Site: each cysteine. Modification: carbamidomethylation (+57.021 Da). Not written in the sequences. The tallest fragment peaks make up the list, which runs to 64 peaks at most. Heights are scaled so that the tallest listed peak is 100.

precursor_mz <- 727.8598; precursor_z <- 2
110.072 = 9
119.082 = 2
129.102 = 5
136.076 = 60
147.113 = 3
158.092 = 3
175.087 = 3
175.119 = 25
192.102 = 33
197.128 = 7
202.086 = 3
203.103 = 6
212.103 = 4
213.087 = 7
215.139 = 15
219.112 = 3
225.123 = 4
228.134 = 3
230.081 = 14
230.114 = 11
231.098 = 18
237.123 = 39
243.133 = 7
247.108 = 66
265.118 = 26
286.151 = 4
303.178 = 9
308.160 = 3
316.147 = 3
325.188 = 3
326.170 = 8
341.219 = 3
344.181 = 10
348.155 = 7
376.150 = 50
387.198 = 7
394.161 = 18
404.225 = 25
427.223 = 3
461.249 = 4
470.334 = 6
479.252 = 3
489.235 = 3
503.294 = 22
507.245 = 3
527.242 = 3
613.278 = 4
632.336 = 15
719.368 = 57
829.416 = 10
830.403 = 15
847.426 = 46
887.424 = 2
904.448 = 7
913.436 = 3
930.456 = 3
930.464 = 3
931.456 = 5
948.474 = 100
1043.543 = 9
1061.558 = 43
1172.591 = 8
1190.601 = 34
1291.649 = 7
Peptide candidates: {"YTELTQSEVTQR": "high, 99%"}
Mods: none | Calculated monoisotopic mass: 1453.7049 Da | Intensity explained: 86% | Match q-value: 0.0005 | Neutral mass: 1453.705 Da | Residues whose order the peaks leave open: none
Identified fragments: 175.119 y1, 303.178 y2, 404.225 y3, 503.294 y4, 632.336 y5, 719.368 y6, 847.426 y7, 948.474 y8, 1061.558 y9, 1190.601 y10, 1291.649 y11, 265.118 b2, 394.161 b3, 507.245 b4, 158.092 y1-17, 286.151 y2-17, 387.198 y3-17, 829.416 y7-18, 830.403 y7-17, 930.464 y8-18, 931.456 y8-17, 1043.543 y9-18, 1172.591 y10-18, 247.108 b2-18, 376.150 b3-18, 489.235 b4-18, 237.123 a2, 479.252 a4, 197.128 LT-18 internal, 203.103 TE-28 internal, 212.103 TQ-18 internal, 213.087 TE-18 internal, 215.139 LT internal, 225.123 EL-18 internal, 230.114 TQ internal, 231.098 TE internal, 243.133 EL internal, 326.170 TEL-18 internal, 344.181 TEL internal, 136.076 immonium Y

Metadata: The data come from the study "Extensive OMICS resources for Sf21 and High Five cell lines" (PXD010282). The study covers Spodoptera frugiperda and Trichoplusia ni. Sample details: strain: Sf21; material: cells; extract: tryptic peptides, high pH reversed-phase prefractionated; method: MaxQuant Andromeda peak list, HCD FTMS. The proteins underwent trypsin digestion. Where isotope peaks gave a fragment's charge, it was converted to its singly charged m/z.